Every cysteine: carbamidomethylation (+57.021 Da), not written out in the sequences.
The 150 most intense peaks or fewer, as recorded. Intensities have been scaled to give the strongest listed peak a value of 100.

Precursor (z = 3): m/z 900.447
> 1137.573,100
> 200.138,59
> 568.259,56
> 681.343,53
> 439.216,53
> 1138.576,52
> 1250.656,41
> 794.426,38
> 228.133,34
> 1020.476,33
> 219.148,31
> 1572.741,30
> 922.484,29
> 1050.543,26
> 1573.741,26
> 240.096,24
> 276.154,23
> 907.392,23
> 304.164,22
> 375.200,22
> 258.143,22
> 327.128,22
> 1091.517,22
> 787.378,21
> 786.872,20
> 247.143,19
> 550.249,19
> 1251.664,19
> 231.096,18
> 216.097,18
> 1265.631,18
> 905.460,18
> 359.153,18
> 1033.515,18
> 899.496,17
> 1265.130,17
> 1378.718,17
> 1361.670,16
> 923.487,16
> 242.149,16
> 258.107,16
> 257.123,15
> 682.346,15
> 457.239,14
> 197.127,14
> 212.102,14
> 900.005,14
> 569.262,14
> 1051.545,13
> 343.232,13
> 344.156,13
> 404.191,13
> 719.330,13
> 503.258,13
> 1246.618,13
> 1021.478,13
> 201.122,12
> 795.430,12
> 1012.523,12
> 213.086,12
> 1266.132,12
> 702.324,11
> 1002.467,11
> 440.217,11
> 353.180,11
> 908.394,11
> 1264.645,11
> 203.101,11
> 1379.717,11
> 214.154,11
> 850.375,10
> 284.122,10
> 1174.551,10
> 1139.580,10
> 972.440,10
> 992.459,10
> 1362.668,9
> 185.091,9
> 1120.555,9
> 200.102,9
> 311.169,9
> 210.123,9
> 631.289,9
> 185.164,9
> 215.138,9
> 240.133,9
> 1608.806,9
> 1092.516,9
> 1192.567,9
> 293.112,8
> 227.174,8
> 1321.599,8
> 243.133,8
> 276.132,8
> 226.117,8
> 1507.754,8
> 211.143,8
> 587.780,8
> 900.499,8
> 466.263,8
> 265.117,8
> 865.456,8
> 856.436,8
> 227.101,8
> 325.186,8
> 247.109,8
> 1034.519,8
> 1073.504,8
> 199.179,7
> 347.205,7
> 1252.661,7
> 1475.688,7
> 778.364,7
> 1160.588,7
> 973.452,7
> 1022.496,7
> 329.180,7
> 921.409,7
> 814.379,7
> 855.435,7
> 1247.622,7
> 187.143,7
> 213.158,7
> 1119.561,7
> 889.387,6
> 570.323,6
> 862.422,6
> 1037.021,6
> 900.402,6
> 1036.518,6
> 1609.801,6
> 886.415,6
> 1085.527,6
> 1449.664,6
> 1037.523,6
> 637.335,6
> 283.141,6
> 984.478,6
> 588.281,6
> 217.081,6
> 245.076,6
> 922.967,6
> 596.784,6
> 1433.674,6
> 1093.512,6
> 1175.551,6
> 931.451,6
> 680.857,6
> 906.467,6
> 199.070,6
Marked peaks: 276.15: y2, 439.22: y3, 568.26: y4, 681.34: y5, 794.43: y6, 922.48: y7, 1050.54: y8, 1137.57: y9, 1250.66: y10, 1378.72: y11, 1507.75: y12, 1608.81: y13, 247.14: b2, 304.16: b3, 375.20: b4, 503.26: b5, 719.33: b7, 850.38: b8, 907.39: b9, 1020.48: b10, 1091.52: b11, 1192.57: b12, 1321.60: b13, 1449.66: b14, 258.14: y2-H2O, 550.25: y4-H2O, 905.46: y7-NH3, 1033.52: y8-NH3, 1119.56: y9-H2O, 1120.56: y9-NH3, 680.86: y11-H2O²⁺, 889.39: b9-H2O, 1002.47: b10-H2O, 1073.50: b11-H2O, 1174.55: b12-H2O, 219.15: a2, 347.21: a4, 199.07: internal SE-H2O, 199.18: internal LL-CO, 200.10: internal AQ, 201.12: internal LS, 203.10: internal TE-CO, 213.09: internal TE-H2O, 214.15: internal QL-CO, 215.14: internal LE-CO, 216.10: internal QS, 217.08: internal SE, 227.17: internal LL, 231.10: internal TE, 240.10: internal EQ-H2O, 242.15: internal QL, 243.13: internal LE, 257.12: internal QQ, 258.11: internal EQ, 265.12: internal EY-CO, 276.13: internal FGA, 293.11: internal EY, 311.17: internal QLS-H2O, 329.18: internal QLS, 344.16: internal SQQ, 359.15: internal TEQ, 404.19: internal FGAQ, 457.24: internal QLSQ, 440.22: y3+i, 569.26: y4+i, 682.35: y5+i, 795.43: y6+i, 906.47: y7-NH3+i, 908.39: b9+i, 923.49: y7+i, 1021.48: b10+i, 1034.52: y8-NH3+i, 1051.55: y8+i, 1092.52: b11+i, 1093.51: b11+2i, 1138.58: y9+i, 1139.58: y9+2i, 1175.55: b12-H2O+i, 1251.66: y10+i, 1252.66: y10+2i, 1379.72: y11+i, 1609.80: y13+i
Match: VFGAQSEMGLATEQLSQQLLEYEK, probability 99%
Modifications: none
Monoisotopic mass: 2698.3160 Da
Intensity explained: 65%
Bond coverage: 20 of 23
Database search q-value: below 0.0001
From protein: DCC-interacting protein 13-beta (APPL2, A0A671YMC7)
Protein's organism: Sparus aurata
Order taken from the database: V1-F2, S6-E7, E23-K24

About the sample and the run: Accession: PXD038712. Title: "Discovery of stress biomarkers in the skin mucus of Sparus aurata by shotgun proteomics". The sample under study is from Sparus aurata. Sample conditions: material: skin mucus; treatment: hypoxia. Proteins were proteolysed with trypsin. MS instrument: Q Exactive.